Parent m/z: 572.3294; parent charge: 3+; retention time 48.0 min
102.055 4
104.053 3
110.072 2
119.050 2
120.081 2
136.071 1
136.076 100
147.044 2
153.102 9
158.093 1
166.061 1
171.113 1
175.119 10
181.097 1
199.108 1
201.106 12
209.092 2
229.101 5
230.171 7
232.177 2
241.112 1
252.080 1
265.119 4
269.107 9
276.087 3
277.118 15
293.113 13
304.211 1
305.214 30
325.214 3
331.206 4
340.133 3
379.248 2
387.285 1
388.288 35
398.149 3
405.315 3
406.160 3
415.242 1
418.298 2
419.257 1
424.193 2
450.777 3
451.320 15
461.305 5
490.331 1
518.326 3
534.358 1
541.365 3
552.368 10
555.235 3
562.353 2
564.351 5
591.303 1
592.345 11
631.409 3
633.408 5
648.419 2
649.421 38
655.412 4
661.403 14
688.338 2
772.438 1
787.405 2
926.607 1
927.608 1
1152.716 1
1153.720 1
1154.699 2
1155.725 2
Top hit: [Acetyl]-AYEPMK[TMTpro]PTK[TMTpro]
Confidence: almost certain
Modifications: acetylation on the N-terminus, a TMTpro tag on K6 and a TMTpro tag on K9; Calculated monoisotopic mass: 1713.9621 Da; Explained intensity: 64%; Bond coverage: 6 of 8; Protein: Small ribosomal subunit protein uS10y (RPS20B, Q9STY6); Organism: Arabidopsis thaliana; Order not shown by the fragments: A1-Y2, P4-M5
Peaks accounted for: 451.320 -> y_1; 552.368 -> y_2; 649.421 -> y_3; 325.214 -> y_3^2; 541.365 -> y_4^2; 655.412 -> y_6^2; 277.118 -> b_2; 406.160 -> b_3; 534.358 -> y_2-H2O; 631.409 -> y_3-H2O; 171.113 -> PT-CO internal; 181.097 -> PT-H2O internal; 199.108 -> PT internal; 201.106 -> PM-CO internal; 229.101 -> PM internal; 265.119 -> YE-CO internal; 293.113 -> YE internal; 564.351 -> MK[TMTpro] internal; 661.403 -> PMK[TMTpro] internal; 102.055 -> Imm-E; 104.053 -> Imm-M; 136.076 -> Imm-Y; 305.214 -> intact tag

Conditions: The sample comes from Arabidopsis thaliana. Experimental condition: material: seedlings; medium: MS solid medium. The protease used was trypsin. MS instrument: Q Exactive HF | fragmentation: HCD.